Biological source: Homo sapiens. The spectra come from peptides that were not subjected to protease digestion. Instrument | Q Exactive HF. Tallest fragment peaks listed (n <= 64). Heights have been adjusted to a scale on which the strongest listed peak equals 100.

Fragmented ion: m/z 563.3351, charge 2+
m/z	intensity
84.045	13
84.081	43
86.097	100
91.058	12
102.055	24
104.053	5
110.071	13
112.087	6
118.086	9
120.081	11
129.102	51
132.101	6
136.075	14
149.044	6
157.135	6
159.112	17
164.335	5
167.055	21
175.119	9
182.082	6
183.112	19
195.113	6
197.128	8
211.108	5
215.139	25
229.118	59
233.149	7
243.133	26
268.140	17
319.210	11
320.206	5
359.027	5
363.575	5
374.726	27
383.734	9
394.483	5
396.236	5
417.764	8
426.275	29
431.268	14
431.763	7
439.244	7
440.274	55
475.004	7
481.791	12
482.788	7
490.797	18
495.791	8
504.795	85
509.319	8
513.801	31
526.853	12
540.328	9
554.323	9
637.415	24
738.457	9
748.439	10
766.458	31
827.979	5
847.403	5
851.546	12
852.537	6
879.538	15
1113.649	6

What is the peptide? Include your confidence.
[-17.0265]-QRKLKELEV
Posterior probability: 99%

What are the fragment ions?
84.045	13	a1
84.081	43	Imm-K-NH3
86.097	100	Imm-L/I
91.058	12	unknown
102.055	24	Imm-E
104.053	5	unknown
110.071	13	unknown
112.087	6	Imm-R-NH3
118.086	9	y1
120.081	11	unknown
129.102	51	unknown
132.101	6	unknown
136.075	14	unknown
149.044	6	unknown
157.135	6	unknown
159.112	17	unknown
164.335	5	unknown
167.055	21	unknown
175.119	9	unknown
182.082	6	unknown
183.112	19	unknown
195.113	6	unknown
197.128	8	unknown
211.108	5	unknown
215.139	25	int EL-CO
229.118	59	y2-H2O
233.149	7	unknown
243.133	26	int EL
268.140	17	b2
319.210	11	b5^2
320.206	5	unknown
359.027	5	unknown
363.575	5	unknown
374.726	27	b6-H2O^2
383.734	9	b6^2
394.483	5	unknown
396.236	5	b3
417.764	8	unknown
426.275	29	unknown
431.268	14	b7-H2O^2
431.763	7	b7-NH3^2
439.244	7	unknown
440.274	55	b7^2
475.004	7	unknown
481.791	12	unknown
482.788	7	unknown
490.797	18	unknown
495.791	8	b8-H2O^2
504.795	85	b8^2
509.319	8	b4
513.801	31	unknown
526.853	12	unknown
540.328	9	unknown
554.323	9	unknown
637.415	24	b5
738.457	9	a6
748.439	10	b6-H2O
766.458	31	b6
827.979	5	unknown
847.403	5	unknown
851.546	12	a7
852.537	6	unknown
879.538	15	b7
1113.649	6	unknown

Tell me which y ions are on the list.
y1.

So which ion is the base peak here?
The annotation at m/z 86.097 is Imm-L/I, which stands for the immonium ion of leucine or isoleucine.

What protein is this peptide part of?
Hsp90 co-chaperone Cdc37 (CDC37, Q16543), residues 65 to 73.